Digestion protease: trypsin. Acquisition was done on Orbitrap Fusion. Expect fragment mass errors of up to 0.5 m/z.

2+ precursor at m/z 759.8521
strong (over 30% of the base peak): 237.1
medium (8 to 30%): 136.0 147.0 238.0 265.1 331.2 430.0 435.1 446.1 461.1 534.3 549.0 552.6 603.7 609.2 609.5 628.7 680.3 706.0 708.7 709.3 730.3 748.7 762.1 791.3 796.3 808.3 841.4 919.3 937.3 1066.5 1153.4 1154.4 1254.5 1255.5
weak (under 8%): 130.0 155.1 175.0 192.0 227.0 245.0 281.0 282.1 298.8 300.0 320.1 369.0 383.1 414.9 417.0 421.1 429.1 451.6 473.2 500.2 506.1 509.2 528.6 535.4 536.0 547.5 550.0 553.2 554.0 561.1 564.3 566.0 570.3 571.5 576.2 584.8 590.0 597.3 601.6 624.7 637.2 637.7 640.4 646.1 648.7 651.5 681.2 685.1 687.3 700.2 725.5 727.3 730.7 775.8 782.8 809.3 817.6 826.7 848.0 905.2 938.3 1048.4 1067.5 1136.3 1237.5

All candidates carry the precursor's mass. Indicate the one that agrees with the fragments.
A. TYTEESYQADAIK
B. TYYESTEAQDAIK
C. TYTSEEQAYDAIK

It's C: TYTSEEQAYDAIK. Tally of matched b and y ions: 9 for A, 6 for B and 12 for C.

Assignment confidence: 0.99
Ions assigned: y1-NH3 at 130.0, imm Y at 136.0, y1 at 147.0, a2 at 237.1, b2 at 265.1, y3 at 331.2, y4-NH3 at 429.1, b4-H2O at 435.1, y4 at 446.1, y5 at 609.2, y6 at 680.3, y6 M+1 at 681.2, y12++ at 709.3, y7-NH3 at 791.3, y7 at 808.3, y7 M+1 at 809.3, y8-H2O at 919.3, y8 at 937.3, y8 M+1 at 938.3, y9-H2O at 1048.4, y9 at 1066.5, y9 M+1 at 1067.5, y10 at 1153.4, y10 M+1 at 1154.4, y11-NH3 at 1237.5, y11 at 1254.5, y11 M+1 at 1255.5